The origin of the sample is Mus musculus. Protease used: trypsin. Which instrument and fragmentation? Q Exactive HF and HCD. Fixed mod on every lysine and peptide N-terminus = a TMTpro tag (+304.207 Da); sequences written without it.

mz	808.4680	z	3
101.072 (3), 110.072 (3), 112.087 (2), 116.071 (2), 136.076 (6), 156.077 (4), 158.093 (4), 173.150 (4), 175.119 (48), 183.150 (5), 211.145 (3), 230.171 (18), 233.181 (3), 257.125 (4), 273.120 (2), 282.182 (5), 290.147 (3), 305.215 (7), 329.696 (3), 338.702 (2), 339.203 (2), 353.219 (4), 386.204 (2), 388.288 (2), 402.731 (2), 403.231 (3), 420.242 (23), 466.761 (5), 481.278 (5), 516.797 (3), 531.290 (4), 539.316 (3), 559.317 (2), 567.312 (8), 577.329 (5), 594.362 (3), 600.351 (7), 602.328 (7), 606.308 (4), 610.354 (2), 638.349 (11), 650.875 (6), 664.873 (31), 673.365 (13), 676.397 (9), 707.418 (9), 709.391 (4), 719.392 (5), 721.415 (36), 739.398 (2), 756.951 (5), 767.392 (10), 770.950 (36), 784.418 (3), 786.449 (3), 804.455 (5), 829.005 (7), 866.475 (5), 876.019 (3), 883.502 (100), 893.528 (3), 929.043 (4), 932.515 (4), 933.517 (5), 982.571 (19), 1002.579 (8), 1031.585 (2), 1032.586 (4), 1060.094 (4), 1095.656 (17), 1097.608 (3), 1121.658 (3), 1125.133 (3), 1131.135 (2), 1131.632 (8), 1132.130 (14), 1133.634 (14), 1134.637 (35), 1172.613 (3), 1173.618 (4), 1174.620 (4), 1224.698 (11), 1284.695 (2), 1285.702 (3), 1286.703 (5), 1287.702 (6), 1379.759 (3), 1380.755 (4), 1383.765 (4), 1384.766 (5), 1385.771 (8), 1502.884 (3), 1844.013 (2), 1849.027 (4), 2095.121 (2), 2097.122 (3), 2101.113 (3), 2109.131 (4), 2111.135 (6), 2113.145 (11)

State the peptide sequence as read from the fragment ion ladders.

The precursor sits at m/z 808.4680 with charge 3+, so the neutral mass is 2422.382 Da.

y series, C-terminal end first, starting from the mass of water plus a proton (19.018):
y1 175.119: +156.101 = R
y2 290.147: +115.028 = D
y3 403.231: +113.084 = L/I
y4 531.290: +128.059 = Q
y5 602.328: +71.038 = A
y6 673.365: +71.037 = A
y7 786.449: +113.084 = L/I
y8 883.502: +97.053 = P
y9 982.571: +99.069 = V
y10 1095.656: +113.085 = L/I
y11 1224.698: +129.042 = E
The whole peptide (MH+) lies 1198.69 above the last y ion, matching an unread stretch

b ions: N-terminus first, starting mass one proton (1.007):
b1 420.242: +419.235 = D with the terminal +304.21
b2 567.312: +147.070 = F
b3 638.349: +71.037 = A
b4 767.392: +129.043 = E

Joining the ladders at b 767.392 and y 1224.698: 432.31 = K(+304.21)

matched_peptide = DFAEKELVPIAAQLDR; calculated_mass = 2422.372 Da. The ladders do not distinguish L from I.

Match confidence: 99%
Peak annotations: 175.12: y1 | 290.15: y2 | 403.23: y3 | 531.29: y4 | 602.33: y5 | 673.37: y6 | 786.45: y7 | 883.50: y8 | 982.57: y9 | 1095.66: y10 | 1224.70: y11 | 829.01: y12++ | 893.53: y13++ | 929.04: y14++ | 1002.58: y15++ | 420.24: b1 | 567.31: b2 | 638.35: b3 | 767.39: b4 | 600.35: b5++ | 664.87: b6++ | 721.42: b7++ | 770.95: b8++ | 876.02: b10++ | 1125.13: b15++ | 158.09: y1-NH3 | 273.12: y2-NH3 | 386.20: y3-NH3 | 866.48: y8-NH3 | 539.32: a2 | 610.35: a3 | 739.40: a4 | 183.15: int. PI-CO | 211.15: int. PI | 282.18: int. PIA | 353.22: int. PIAA | 481.28: int. PIAAQ | 594.36: int. PIAAQL | 101.07: imm Q | 112.09: imm R-NH3 | 305.22: intact tag